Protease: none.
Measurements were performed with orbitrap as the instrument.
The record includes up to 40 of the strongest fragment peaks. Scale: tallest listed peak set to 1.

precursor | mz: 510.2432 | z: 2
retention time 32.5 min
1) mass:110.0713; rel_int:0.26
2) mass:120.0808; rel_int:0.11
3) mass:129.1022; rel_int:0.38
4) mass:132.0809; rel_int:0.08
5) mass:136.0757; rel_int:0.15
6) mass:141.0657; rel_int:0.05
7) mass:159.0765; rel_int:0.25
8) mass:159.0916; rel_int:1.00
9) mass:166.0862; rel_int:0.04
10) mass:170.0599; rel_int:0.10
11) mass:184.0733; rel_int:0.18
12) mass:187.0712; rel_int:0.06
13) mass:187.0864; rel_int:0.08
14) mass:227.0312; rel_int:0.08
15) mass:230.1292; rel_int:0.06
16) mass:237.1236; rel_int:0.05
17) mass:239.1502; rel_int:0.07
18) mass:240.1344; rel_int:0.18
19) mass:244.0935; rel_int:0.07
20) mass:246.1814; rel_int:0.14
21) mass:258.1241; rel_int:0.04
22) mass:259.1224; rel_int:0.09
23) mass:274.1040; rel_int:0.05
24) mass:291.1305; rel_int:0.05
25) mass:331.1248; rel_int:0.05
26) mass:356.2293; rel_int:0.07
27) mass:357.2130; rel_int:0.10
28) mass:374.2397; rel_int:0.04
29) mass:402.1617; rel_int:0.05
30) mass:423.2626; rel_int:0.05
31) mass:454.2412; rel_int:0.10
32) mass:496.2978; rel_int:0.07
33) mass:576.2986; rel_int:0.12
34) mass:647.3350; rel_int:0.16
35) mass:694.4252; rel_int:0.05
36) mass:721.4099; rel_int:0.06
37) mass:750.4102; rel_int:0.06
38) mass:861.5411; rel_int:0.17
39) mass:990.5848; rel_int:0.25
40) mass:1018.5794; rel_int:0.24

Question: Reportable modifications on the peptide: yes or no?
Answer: No, there is none to report.

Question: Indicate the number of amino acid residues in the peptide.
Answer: It has 9 residues.

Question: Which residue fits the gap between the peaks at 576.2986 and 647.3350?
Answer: Difference 71.0364, in line with alanine (A) (residue mass 71.0371).

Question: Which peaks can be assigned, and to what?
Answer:
y2 +KV 246.1814
y3 +Q 374.2397
y5 +SD 576.2986
y6 +A 647.3350
b2 +DA 187.0712
y3-H2O 356.2293
y3-NH3 357.2130
a2 159.0765
ASD internal 274.1040
SDQ internal 331.1248
ASDQ internal 402.1617
imm W 159.0916

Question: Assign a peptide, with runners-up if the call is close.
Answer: DAWASDQKV (0.99)

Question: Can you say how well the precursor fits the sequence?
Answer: Referenced to the computed m/z of 510.2433, the error is -0.1 ppm.

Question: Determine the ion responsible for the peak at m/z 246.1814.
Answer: m/z 246.1814 is y2: the last 2 residues (KV), charge 1+.